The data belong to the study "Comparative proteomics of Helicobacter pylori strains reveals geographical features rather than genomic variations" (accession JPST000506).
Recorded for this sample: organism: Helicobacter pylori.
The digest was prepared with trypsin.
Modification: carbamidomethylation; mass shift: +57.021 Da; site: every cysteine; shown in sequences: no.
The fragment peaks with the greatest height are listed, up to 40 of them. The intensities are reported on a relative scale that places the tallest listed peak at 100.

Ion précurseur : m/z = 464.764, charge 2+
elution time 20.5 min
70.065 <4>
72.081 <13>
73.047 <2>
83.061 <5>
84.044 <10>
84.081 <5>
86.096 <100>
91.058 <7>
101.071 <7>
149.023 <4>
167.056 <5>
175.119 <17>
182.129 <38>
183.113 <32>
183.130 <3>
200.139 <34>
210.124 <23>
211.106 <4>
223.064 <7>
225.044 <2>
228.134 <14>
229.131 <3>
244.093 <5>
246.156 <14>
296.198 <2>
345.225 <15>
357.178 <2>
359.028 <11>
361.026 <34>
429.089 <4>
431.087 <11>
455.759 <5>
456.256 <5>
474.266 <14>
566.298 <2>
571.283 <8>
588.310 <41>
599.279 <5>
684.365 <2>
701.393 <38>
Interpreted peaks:
mz,ion
72.08,immonium V
84.04,immonium E-18
86.10,immonium L/I
101.07,a1
175.12,y1
200.14,a2
210.12,b2-18
211.11,b2-17
228.13,b2
229.13,y2-17
244.09,int(NE)
246.16,y2
345.23,y3
357.18,int(INE)
455.76,parent-18^2
456.26,parent-17^2
474.27,y4
566.30,b5-18
571.28,y5-17
588.31,y5
684.37,y6-17
701.39,y6
Interpretation: QVINEVAR (high, 99%)
Chemical formula: C39H69N13O13; Monoisotopic mass: 927.5138 Da; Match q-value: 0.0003; From protein: CAG pathogenicity island protein 12 (cagT, P97245); Position in protein: 180-187; Organism: Helicobacter pylori; Stretches of unproven order: Q1-V2